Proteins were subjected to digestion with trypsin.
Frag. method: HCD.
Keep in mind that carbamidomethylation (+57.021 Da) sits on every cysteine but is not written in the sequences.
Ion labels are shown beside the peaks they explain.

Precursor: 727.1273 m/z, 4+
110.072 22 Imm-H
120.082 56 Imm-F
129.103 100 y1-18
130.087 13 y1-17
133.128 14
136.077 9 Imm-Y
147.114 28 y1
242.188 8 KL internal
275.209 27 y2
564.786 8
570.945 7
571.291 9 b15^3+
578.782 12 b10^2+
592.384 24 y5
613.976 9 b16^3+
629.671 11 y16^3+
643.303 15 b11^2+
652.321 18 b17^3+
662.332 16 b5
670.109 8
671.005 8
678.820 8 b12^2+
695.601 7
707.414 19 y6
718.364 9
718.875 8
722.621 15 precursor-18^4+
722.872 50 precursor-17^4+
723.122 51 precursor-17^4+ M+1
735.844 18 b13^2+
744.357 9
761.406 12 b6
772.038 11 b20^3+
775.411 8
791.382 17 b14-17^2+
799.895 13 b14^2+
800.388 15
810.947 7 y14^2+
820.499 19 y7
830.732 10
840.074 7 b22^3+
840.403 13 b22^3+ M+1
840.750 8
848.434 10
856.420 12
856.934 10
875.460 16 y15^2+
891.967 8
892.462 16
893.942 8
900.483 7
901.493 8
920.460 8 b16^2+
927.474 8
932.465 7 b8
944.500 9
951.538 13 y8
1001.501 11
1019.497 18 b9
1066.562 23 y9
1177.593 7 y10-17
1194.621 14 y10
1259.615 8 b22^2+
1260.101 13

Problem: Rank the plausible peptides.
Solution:
1) NDRYIVNGSHEANKLQDMLDGFIKK 99%

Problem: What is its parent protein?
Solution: Eukaryotic translation initiation factor 5 (EIF5, P55010), residues 71 to 95.

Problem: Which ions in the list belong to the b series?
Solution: b5, b6, b8, b9, b10, b11, b12, b13, b14, b15, b16, b17, b20 and b22.

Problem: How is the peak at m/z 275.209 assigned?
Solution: The peak at m/z 275.209 is the ion y2, which here means the last 2 residues (KK), charge 1+.